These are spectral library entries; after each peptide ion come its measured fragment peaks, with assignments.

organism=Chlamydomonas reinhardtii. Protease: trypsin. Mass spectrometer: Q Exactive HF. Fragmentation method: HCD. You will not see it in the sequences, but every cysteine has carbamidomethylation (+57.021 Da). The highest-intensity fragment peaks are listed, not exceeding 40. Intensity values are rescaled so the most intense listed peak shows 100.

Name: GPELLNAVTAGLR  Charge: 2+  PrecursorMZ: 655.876
120.081 7
127.087 45 a2
136.076 11
155.082 72 b2
175.119 17 y1
183.149 12
185.129 9
197.128 7
211.144 6
227.103 22 int(PE)
227.176 6 int(LL)
243.134 14 int(EL)
256.129 11 a3
266.113 8 b3-H2O
284.124 88 b3
298.213 6
300.155 11
340.188 15 int(PEL)
345.225 8 y3
351.203 7
352.186 9
360.159 10
369.214 23 a4
397.208 23 b4
413.240 10
416.262 8 y4
431.196 7
465.272 7
482.298 15
517.309 27 y5
563.331 12
616.378 32 y6
687.415 40 y7
719.410 9
784.433 6 y8-NH3
801.457 100 y8
878.006 26
914.541 68 y9
1027.625 25 y10
1156.669 12 y11
Confidence: 0.99

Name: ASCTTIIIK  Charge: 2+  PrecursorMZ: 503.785
101.071 25
102.092 16
105.066 21
113.071 15
129.102 33 y1-H2O
130.086 23 y1-NH3
131.082 48 a2
133.043 40 C(cam) immonium
147.113 39 y1
159.076 32 b2
167.055 13
175.119 7
178.053 8
199.180 34
210.087 7
227.175 21
242.149 17
248.070 10
260.106 52
260.197 29 y2
261.090 42
263.139 100
278.117 24
288.203 21
298.176 11 int(TTI-H2O)
299.062 16
300.062 18
301.096 14 b3-H2O
316.188 14 int(TTI)
345.122 9
370.239 9
373.280 21 y3
418.994 8
429.270 13 int(TTII)
458.207 12
476.219 11 int(CTTI)
486.365 8 y4
587.412 21 y5
688.460 42 y6
848.489 19 y7
Confidence: 0.99

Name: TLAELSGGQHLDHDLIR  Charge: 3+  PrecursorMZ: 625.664
101.071 9 Q immonium
110.072 6 H immonium
120.081 18
143.118 7
147.102 4
157.134 4 int(LA-CO)
171.113 6
173.092 7 int(AE-CO)
175.119 14 y1
185.128 8 int(LA)
187.144 100 a2
201.087 12 int(AE)
215.139 35 b2
219.149 6
239.095 4
273.159 4
286.177 7 b3
314.172 5 int(LAE)
318.182 8 y5-H2O++
401.287 14 y3
509.775 7 y8++
516.312 4 y4
533.275 5
565.269 4
619.318 5
627.364 23
630.825 7 y11++
653.373 15 y5
674.342 17 y12++
730.883 12 y13++
768.401 12 y6
772.418 6
795.408 5 y14++
825.458 5
830.925 14 y15++
831.424 18 y15++ 13C
836.418 10
881.484 10 y7
954.498 4
1018.542 9 y8
Confidence: 0.99